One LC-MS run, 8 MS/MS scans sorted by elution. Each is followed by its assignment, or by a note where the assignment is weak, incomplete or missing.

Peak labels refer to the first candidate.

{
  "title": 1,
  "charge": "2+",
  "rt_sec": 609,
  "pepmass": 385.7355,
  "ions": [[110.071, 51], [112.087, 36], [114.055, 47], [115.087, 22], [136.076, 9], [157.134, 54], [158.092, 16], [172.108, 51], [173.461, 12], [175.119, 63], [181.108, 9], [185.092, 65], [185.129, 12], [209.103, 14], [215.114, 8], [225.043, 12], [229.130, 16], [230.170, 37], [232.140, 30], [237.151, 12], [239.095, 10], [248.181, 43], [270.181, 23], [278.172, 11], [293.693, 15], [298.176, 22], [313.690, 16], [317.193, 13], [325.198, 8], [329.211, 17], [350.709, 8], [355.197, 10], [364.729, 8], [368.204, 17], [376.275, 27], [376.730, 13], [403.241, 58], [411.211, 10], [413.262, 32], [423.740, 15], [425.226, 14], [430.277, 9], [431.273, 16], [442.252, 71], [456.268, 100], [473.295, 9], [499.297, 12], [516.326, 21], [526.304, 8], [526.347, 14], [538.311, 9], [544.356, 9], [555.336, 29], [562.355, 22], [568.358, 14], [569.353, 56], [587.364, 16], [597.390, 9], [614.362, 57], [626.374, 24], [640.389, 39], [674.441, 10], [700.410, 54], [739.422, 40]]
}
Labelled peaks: 112.087 is imm. R-NH3, 114.055 is b1, 158.092 is y1-NH3, 175.119 is y1, 185.092 is b2, 293.693 is y5 2+, 329.211 is y6 2+, 376.730 is precursor-H2O 2+, 569.353 is y5-NH3, 640.389 is y6-NH3
Possible identities: {"[Acetyl]-AAAALRR": 0.25}

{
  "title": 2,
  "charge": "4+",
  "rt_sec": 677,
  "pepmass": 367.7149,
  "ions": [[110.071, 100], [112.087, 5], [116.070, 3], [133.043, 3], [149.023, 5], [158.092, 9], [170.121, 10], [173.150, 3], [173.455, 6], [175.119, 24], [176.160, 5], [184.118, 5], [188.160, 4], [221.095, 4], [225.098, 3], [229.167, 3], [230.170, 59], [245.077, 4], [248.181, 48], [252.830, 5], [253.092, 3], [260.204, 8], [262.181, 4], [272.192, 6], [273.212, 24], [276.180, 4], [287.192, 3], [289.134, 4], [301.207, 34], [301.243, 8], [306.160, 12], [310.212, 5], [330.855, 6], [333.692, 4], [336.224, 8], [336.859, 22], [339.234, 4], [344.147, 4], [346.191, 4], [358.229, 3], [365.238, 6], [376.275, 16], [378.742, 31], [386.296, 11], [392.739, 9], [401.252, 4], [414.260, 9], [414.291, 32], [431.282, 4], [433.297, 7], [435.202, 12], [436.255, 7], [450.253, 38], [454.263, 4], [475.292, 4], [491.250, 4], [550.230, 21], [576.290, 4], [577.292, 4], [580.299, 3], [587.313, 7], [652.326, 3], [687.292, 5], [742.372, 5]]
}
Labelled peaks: none
Possible identities: unassigned

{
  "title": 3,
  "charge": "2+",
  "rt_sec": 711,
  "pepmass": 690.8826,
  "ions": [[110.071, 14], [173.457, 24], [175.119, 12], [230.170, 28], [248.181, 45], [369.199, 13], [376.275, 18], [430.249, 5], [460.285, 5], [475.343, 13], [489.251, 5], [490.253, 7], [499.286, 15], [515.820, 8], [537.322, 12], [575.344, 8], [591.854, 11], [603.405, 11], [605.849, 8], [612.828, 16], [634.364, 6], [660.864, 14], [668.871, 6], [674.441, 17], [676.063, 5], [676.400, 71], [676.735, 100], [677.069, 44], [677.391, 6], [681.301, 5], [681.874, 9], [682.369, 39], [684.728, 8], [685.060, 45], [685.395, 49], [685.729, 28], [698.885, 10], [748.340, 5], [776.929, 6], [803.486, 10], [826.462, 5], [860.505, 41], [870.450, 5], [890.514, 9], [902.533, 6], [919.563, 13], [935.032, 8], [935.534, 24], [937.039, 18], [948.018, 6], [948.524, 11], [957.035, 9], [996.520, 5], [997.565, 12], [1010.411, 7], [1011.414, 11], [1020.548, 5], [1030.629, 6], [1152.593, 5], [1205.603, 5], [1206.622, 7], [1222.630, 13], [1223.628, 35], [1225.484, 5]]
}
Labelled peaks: 175.119 is y1, 230.170 is tag ion, 490.253 is b2, 681.874 is precursor-H2O 2+, 682.369 is precursor-NH3 2+, 748.340 is b4, 1020.548 is y6, 1206.622 is b6
Possible identities: {"[TMT6plex]-MEEETK[TMT6plex]R": 0.85}

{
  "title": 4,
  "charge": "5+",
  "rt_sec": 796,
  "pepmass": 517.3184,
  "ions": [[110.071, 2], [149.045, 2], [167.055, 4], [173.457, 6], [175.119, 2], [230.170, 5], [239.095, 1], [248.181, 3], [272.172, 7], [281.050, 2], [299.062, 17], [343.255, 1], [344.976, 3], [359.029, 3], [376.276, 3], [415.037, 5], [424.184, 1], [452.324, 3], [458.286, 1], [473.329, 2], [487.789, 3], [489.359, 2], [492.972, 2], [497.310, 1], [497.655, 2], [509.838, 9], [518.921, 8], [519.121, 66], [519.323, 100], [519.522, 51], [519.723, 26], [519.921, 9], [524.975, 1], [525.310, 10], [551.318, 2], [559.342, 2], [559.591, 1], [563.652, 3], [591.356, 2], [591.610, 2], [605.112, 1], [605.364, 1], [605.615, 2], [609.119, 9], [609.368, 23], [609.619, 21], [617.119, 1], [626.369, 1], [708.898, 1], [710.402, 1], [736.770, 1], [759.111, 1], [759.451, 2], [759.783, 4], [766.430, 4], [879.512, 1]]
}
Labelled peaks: none
Possible identities: unknown

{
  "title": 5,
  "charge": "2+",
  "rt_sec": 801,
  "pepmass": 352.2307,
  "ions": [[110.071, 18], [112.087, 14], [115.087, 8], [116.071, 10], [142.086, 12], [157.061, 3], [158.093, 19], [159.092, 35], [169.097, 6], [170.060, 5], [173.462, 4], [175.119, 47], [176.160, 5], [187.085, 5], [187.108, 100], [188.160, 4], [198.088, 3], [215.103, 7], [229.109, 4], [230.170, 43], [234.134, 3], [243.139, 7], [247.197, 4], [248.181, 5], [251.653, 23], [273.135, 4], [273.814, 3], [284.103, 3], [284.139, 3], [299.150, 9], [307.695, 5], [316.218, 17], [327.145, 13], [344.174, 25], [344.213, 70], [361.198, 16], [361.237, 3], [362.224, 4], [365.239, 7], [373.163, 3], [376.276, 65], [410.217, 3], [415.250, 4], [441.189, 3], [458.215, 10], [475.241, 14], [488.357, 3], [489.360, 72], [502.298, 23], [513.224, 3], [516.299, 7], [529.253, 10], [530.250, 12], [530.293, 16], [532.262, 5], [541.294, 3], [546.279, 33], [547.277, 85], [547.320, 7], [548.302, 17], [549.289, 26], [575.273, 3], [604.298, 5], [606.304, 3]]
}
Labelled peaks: none
Possible identities: unassigned

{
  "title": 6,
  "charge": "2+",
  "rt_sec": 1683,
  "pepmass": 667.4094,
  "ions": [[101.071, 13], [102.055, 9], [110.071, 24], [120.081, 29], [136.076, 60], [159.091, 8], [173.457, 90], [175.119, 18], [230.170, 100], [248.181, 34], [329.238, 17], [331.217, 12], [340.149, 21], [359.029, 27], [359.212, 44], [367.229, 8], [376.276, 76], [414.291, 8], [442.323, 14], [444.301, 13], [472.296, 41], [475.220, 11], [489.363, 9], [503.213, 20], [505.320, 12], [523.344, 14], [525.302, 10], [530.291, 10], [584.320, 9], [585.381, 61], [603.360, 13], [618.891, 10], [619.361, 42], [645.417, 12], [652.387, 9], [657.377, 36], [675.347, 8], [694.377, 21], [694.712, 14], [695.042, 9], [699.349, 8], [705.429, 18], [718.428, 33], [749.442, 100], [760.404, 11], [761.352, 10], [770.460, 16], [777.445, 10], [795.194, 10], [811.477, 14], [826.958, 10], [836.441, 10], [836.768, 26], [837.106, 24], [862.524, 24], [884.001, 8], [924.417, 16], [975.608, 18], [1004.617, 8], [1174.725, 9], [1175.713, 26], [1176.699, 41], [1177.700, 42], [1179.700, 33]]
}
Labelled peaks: 102.055 is imm. E, 120.081 is imm. F, 230.170 is tag ion, 331.217 is a1, 359.212 is b1, 376.276 is y1, 444.301 is a2, 472.296 is b2, 523.344 is y2, 585.381 is b3, 652.387 is y3, 749.442 is y4, 811.477 is b5, 862.524 is y5, 975.608 is y6
Possible identities: {"[TMT6plex]-EILPEFK[TMT6plex]": 0.90}

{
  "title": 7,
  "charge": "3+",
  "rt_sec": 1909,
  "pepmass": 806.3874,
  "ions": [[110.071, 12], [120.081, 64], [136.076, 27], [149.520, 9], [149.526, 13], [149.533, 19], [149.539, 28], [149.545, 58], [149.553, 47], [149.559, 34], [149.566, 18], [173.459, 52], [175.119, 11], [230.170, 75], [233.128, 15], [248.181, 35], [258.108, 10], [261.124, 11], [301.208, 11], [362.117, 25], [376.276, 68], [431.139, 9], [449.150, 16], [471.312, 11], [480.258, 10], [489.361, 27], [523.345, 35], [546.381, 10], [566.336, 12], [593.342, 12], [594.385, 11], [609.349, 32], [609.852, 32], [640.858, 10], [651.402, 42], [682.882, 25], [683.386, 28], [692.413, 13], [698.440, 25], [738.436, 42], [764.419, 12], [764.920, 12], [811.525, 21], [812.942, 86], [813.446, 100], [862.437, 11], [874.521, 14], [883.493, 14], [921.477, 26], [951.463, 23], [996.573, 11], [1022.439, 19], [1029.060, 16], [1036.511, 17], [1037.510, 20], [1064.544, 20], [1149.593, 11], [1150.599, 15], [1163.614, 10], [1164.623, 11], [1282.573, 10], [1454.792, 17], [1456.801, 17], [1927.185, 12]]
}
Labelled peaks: none
Possible identities: no reliable match

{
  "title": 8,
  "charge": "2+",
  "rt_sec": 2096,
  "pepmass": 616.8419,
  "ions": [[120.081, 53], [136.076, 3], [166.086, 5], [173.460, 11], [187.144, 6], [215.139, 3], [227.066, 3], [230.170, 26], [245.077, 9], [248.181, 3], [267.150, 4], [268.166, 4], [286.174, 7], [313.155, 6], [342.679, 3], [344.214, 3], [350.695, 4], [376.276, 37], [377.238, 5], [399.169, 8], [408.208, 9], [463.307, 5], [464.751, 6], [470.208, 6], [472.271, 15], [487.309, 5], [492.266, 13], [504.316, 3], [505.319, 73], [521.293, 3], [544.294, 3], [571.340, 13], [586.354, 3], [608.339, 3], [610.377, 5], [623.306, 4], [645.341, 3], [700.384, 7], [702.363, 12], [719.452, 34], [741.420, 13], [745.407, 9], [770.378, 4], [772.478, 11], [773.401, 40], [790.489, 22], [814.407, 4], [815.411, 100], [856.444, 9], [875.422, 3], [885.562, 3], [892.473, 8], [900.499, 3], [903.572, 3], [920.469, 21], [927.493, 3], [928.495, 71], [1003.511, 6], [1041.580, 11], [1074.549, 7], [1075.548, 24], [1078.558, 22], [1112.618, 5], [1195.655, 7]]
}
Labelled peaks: none
Possible identities: not identified

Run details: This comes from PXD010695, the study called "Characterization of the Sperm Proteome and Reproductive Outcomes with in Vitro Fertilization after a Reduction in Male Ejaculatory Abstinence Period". The sample was taken from Homo sapiens. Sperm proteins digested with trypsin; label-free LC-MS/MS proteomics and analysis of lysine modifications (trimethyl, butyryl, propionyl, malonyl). Cleaved with trypsin. Spectra were acquired by HCD fragmentation; the instrument was Orbitrap Fusion.